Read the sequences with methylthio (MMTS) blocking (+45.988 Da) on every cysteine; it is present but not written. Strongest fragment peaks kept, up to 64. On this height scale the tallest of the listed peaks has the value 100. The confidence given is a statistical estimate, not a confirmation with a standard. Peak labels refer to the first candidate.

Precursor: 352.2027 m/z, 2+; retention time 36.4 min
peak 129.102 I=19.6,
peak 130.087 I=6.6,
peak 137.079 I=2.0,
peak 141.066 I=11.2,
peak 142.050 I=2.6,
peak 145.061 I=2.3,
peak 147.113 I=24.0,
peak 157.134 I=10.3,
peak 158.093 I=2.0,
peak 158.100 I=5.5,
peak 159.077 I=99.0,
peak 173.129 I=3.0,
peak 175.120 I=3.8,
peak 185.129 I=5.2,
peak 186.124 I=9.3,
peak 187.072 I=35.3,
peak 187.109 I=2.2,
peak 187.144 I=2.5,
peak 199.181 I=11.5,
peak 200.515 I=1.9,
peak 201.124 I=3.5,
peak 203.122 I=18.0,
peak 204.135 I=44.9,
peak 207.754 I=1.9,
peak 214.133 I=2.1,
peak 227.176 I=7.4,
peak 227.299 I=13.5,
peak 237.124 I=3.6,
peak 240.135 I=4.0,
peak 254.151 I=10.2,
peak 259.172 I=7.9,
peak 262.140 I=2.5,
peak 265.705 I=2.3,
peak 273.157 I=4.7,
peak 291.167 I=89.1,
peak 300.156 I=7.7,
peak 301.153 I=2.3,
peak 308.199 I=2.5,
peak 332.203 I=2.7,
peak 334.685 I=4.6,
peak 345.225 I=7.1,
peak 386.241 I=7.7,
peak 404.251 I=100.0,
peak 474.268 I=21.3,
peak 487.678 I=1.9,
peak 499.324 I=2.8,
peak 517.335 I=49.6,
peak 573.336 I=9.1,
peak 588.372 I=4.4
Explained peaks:
y1 +K: 147.11
y2 +G: 204.14
y3 +S: 291.17
y4 +L: 404.25
y5 +I: 517.34
y5^2: 259.17
y6 +A: 588.37
b2 +DA: 187.07
b3 +I: 300.16
y1-H2O: 129.10
y1-NH3: 130.09
y2-H2O: 186.12
y2-NH3: 187.11
y3-H2O: 273.16
y4-H2O: 386.24
y5-H2O: 499.32
a2: 159.08
int(SG): 145.06
int(AI-CO): 157.13
int(LS-CO): 173.13
int(AI): 185.13
int(IL-CO): 199.18
int(LS): 201.12
int(IL): 227.18
Call: DAILSGK (0.99)
Monoisotopic mass: 702.3912 Da
Error: -0.5 ppm
Share of listed intensity explained: 80%
Backbone bonds with an ion: 6 of 6
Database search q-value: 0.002
Precursor neutral mass: 702.391 Da

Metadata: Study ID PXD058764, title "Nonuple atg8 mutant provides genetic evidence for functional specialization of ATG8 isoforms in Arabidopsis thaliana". Sample origin: Arabidopsis thaliana. Sample details: strain: Col-0; material: seedlings, 7-day-old; extract: streptavidin pull-down of biotinylated proteins, on-bead trypsin digest. Protease used: trypsin. Precursors were fragmented using HCD; instrument: Orbitrap Exploris 480.